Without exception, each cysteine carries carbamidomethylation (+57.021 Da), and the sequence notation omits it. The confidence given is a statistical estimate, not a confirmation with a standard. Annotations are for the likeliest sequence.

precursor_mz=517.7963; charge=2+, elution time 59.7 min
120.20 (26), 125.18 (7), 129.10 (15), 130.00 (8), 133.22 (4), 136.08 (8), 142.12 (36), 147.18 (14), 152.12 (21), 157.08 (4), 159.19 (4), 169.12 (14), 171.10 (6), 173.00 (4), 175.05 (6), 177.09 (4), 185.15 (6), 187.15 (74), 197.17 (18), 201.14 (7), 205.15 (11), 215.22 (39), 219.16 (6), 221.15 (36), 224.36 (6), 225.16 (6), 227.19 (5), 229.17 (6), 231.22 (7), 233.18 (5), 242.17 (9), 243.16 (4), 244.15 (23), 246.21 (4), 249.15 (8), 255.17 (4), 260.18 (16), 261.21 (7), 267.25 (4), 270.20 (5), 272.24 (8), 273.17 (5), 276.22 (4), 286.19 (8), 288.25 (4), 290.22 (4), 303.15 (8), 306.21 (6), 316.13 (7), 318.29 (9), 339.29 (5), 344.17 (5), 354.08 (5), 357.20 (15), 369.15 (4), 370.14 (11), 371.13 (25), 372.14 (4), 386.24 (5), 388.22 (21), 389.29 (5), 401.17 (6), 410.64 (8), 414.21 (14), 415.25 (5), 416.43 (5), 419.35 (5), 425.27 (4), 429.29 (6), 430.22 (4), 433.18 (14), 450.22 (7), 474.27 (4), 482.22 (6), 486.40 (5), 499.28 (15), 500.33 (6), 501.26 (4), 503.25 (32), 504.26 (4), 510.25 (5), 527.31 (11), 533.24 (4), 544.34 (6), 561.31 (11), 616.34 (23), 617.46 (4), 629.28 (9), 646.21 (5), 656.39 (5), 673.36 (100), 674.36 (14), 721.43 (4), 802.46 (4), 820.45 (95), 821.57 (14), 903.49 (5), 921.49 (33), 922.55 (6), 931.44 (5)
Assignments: 120.20: imm. F; 129.10: y1-H2O; 147.18: y1; 187.15: a2; 197.17: b2-H2O; 215.22: b2; 242.17: y2-H2O; 260.18: y2; 344.17: b3-H2O; 370.14: y3-H2O; 371.13: y3-NH3; 372.14: y3-NH3 isotope; 388.22: y3; 389.29: y3 isotope; 401.17: b4-H2O; 419.35: b4; 503.25: y4; 616.34: y5; 617.46: y5 isotope; 629.28: b6-H2O; 656.39: y6-NH3; 673.36: y6; 674.36: y6 isotope; 802.46: y7-H2O; 820.45: y7; 821.57: y7 isotope; 903.49: y8-H2O; 921.49: y8; 922.55: y8 isotope
Possible peptides:
1. LTFGLDQIK - 85%
2. LTFGLDQLK - 10%
These differ only by I and L, which have the same mass.
Mods: none | Chemical formula: C48H79N11O14 | Calculated monoisotopic mass: 1033.5808 Da | Mass error: -2.7 ppm | Share of listed intensity explained: 54% | Bond coverage: 8 of 8 | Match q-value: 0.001 | Measured neutral mass: 1033.578 Da | Cleavage: one end was not made by the enzyme | Residues the ladder does not order: none

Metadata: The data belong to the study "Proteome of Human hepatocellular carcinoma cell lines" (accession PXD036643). The sample is from Homo sapiens. Cells lysed in T-PER with sonication, FASP trypsin digestion, high-pH reversed-phase tip fractionation into six fractions; nanoLC C18 80-min gradient on Orbitrap Fusion Lumos, DDA with HCD and ion-trap MS2. Experimental condition: run type: fraction series; strain: HCCLM3; material: cultured cells; health: hepatocellular carcinoma; medium: DMEM with 10% fetal bovine serum; extract: whole-cell lysate tryptic peptides, high-pH reversed-phase fractionated; fraction: 6. Protease for the digest: trypsin. Fragmentation was done with HCD. Fragment m/z values are accurate only to about 0.5.